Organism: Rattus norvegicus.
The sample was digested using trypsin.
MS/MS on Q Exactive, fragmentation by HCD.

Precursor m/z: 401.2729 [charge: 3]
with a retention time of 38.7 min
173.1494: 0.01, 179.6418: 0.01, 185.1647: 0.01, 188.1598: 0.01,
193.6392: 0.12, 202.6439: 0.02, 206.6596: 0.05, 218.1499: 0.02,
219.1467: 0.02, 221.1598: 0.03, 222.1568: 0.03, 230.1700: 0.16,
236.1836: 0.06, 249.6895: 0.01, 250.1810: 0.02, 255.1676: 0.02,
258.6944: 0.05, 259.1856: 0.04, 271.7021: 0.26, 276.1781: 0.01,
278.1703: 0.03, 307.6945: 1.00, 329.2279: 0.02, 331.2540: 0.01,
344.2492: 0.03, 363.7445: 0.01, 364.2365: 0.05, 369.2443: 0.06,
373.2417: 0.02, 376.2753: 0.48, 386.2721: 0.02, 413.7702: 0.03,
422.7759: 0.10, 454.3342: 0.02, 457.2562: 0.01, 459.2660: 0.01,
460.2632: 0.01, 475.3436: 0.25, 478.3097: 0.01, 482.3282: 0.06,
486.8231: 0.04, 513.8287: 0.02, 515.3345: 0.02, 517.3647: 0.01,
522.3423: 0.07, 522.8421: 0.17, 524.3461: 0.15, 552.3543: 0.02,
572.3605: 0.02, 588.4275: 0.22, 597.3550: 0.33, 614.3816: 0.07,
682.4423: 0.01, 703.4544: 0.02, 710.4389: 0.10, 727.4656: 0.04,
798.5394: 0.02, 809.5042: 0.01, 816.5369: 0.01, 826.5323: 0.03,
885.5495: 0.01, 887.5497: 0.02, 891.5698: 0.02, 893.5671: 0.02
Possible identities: {"[TMT6plex]-KGAQIVK[TMT6plex]": "low", "K[TMT6plex]GAQIVK[TMT6plex]": "very low"}
The doubt is over which residue is modified.
Precursor neutral mass: 1200.797 Da
Peak assignments for the leading candidate: 230.1700 = whole tag, 307.6945 = b4^2+, 364.2365 = b5^2+, 376.2753 = y1, 413.7702 = b6^2+, 422.7759 = y6^2+, 475.3436 = y2, 588.4275 = y3, 597.3550 = b4-17, 614.3816 = b4, 710.4389 = b5-17, 727.4656 = b5, 798.5394 = a6, 809.5042 = b6-17, 826.5323 = b6